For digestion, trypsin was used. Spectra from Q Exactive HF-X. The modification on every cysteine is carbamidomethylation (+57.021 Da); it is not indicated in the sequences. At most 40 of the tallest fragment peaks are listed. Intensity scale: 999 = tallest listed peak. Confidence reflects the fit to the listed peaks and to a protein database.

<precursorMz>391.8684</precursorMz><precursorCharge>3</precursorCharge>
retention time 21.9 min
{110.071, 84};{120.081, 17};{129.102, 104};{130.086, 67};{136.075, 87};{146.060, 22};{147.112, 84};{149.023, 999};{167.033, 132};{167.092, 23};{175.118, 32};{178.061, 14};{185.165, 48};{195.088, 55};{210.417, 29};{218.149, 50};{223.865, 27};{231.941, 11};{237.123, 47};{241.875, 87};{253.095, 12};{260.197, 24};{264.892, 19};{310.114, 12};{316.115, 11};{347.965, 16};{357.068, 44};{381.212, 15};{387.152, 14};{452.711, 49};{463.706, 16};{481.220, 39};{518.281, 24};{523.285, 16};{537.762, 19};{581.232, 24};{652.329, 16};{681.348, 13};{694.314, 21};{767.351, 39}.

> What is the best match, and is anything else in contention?
VLGHDEAAYAK
How sure: confident

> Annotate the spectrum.
110.071 = imm H, 129.102 = y1-H2O, 130.086 = y1-NH3, 136.075 = imm Y, 147.112 = y1, 185.165 = a2, 218.149 = y2, 310.114 = int GHD, 316.115 = int DEA, 381.212 = y3, 387.152 = int DEAA, 452.711 = y8++, 481.220 = y9++, 523.285 = y5, 537.762 = y10++, 652.329 = y6, 767.351 = y7